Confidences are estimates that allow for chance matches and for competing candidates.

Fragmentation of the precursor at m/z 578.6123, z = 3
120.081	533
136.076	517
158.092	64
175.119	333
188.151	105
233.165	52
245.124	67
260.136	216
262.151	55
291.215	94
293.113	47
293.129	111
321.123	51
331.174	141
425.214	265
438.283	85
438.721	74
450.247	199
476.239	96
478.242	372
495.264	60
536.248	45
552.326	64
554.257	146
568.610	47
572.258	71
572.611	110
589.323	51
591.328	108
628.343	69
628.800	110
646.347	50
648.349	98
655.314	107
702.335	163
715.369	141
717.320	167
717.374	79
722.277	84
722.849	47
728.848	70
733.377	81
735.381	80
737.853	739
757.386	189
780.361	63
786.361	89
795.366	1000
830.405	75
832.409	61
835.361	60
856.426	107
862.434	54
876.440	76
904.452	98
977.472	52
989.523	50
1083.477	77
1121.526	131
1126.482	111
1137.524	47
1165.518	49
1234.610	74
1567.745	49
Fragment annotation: nothing assigned
Top hit: unknown
Precursor neutral mass: 1732.815 Da

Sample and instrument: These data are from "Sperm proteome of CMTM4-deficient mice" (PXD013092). Species sampled: Mus musculus. Sample details: material: sperm; itraq mix: Cmtm4 knockout and wild type. Enzymatic digestion was performed using trypsin. Instrument | Q Exactive.